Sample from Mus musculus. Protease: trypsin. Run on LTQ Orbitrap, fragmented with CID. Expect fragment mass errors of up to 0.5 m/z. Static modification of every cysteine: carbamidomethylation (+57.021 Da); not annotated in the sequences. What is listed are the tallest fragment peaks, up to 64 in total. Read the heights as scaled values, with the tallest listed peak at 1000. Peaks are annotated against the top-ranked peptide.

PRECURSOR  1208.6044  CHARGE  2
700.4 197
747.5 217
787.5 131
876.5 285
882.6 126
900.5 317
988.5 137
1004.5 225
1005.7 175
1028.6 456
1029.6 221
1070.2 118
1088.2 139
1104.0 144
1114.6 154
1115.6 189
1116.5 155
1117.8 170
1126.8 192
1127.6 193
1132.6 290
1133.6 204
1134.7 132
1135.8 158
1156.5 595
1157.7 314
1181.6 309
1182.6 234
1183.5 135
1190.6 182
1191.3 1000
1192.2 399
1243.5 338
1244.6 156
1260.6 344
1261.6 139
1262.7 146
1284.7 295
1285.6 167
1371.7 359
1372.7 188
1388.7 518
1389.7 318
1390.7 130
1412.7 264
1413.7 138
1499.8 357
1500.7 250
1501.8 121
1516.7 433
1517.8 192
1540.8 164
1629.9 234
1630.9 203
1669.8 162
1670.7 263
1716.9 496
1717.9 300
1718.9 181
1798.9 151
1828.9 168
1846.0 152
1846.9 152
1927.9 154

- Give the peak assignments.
  700.4 = b6; 747.5 = y6; 787.5 = b7; 876.5 = y7; 882.6 = b8-H2O; 900.5 = b8; 1004.5 = y8; 1005.7 = y8+i; 1028.6 = b9; 1029.6 = b9+i; 1088.2 = y18^2; 1114.6 = y9-H2O; 1132.6 = y9; 1133.6 = y9+i; 1135.8 = b19^2; 1156.5 = b10; 1157.7 = b10+i; 1260.6 = y10; 1261.6 = y10+i; 1284.7 = b11; 1285.6 = b11+i; 1371.7 = y11-NH3; 1372.7 = y11-NH3+i; 1388.7 = y11; 1389.7 = y11+i; 1412.7 = b12; 1413.7 = b12+i; 1516.7 = y12; 1517.8 = y12+i; 1540.8 = b13; 1629.9 = y13; 1630.9 = y13+i; 1669.8 = b14; 1716.9 = y14; 1717.9 = y14+i; 1828.9 = y15-NH3; 1846.0 = y15; 1846.9 = y15+i

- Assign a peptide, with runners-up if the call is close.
  LKEAEESLQQQQQEQEETLK
Confidence in the match: strong, 90%